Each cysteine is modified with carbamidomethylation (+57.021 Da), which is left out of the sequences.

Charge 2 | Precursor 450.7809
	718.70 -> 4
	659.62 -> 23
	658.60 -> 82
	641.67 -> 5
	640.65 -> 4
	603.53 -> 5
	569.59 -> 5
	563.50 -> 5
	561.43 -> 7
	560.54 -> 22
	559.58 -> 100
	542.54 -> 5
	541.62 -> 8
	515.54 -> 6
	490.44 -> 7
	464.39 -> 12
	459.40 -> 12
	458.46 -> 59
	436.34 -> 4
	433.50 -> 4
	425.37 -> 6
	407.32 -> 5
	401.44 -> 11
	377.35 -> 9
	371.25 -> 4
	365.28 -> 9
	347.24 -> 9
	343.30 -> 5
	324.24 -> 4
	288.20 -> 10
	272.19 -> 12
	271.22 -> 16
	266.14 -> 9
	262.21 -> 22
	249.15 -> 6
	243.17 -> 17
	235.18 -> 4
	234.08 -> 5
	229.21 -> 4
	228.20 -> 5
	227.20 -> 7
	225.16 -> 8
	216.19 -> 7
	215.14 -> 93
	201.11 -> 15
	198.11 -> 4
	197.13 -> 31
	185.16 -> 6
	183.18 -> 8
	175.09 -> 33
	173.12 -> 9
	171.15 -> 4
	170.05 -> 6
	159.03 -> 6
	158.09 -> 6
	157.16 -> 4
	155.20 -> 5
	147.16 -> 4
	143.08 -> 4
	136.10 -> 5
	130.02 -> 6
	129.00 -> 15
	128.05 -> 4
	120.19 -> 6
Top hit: EIVTGLLR
Confidence: 99%
Runners-up: none close
Mods: none; Formula: C40H73N11O12; Backbone bonds with an ion: 6 of 7; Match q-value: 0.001; Residues whose order the peaks leave open: E1-I2
Interpreted peaks: 175.09 = y(1)+; 215.14 = a(2)+; 225.16 = b(2)-H2O+; 243.17 = b(2)+; 271.22 = y(2)-NH3+ or y(5)-H2O++; 288.20 = y(2)+; 324.24 = b(3)-H2O+; 401.44 = y(3)+; 425.37 = b(4)-H2O+; 458.46 = y(4)+; 459.40 = y(4)+ M+1; 559.58 = y(5)+; 560.54 = y(5)+ M+1; 658.60 = y(6)+; 659.62 = y(6)+ M+1

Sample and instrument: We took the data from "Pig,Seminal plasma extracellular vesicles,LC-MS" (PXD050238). The specimen is from Sus scrofa domesticus. Proteomics of seminal plasma extracellular vesicles from boars with extremely high or low sperm motility, to find protein biomarkers related to sperm motility. Twelve boars were studied, six per motility group. Proteins were subjected to digestion with trypsin. Instrument: Orbitrap Fusion; fragmentation: HCD. MS2 resolution: low (0.5 m/z tolerance).